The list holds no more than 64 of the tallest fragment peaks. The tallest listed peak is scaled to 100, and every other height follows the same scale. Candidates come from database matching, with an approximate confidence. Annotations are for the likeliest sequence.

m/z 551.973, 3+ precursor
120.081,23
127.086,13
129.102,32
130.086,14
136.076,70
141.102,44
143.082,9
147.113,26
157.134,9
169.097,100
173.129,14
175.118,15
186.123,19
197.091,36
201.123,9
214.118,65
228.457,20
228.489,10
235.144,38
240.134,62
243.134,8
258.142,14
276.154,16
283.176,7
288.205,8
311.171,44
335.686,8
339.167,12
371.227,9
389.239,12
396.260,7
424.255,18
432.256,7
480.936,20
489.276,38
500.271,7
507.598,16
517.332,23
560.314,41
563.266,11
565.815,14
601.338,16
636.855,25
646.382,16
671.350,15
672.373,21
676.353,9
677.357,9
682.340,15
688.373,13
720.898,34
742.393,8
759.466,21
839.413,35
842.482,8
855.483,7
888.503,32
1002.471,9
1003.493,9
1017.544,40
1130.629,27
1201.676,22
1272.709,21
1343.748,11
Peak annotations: y_1+ +K 147.113, y_2+ +E 276.154, y_3+ +I 389.239, y_4+ +K 517.332, y_5+ +E 646.382, y_6+ +L 759.466, y_7+ +E 888.503, y_8+ +E 1017.544, y_9+ +L 1130.629, y_9++ 565.815, y_10+ +A 1201.676, y_10++ 601.338, y_11+ +A 1272.709, y_11++ 636.855, y_12+ +A 1343.748, y_12++ 672.373, y_13++ +P 720.898, y_13+++ 480.936, b_2+ +VN 214.118, b_3+ +P 311.171, y_1-H2O+ 129.102, y_1-NH3+ 130.086, y_2-H2O+ 258.142, y_3-H2O+ 371.227, y_8-H2O++ 500.271, b_2-NH3+ 197.091, a_2+ 186.123, a_3+ 283.176, int. PA-CO 141.102, int. AA 143.082, int. PA 169.097, int. PAA 240.134, int. LE 243.134, int. PAAAL 424.255
ID: VNPAAALEELEKIEK
Estimated probability: 99%
PTMs: none
Chemical formula: C73H124N18O25
Calculated monoisotopic mass: 1652.8985 Da
Matched intensity: 64%
Cleavages seen: 13 of 14
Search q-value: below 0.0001
Source protein: U3 small nucleolar RNA-associated protein 14 homolog A (UTP14A, Q9BVJ6)
Protein positions: 274-288
Taxon: Homo sapiens
Precursor neutral mass: 1652.897 Da
Residues whose order the peaks leave open: V1-N2

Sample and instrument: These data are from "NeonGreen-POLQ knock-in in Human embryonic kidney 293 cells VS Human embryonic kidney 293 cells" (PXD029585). The biological source of the sample is Homo sapiens. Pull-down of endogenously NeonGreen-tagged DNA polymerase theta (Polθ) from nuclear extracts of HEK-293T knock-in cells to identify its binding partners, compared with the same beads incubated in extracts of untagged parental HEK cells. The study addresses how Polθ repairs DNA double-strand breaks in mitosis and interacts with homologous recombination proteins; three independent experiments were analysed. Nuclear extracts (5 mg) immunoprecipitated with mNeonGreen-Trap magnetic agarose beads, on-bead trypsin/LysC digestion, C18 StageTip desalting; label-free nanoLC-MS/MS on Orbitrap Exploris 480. Recorded for this sample: strain: HEK-293T; material: nuclear extract; extract: mNeonGreen-Trap immunoprecipitation. Protease for the digest: trypsin. Acquisition details: instrument Orbitrap Exploris 480, fragmentation HCD.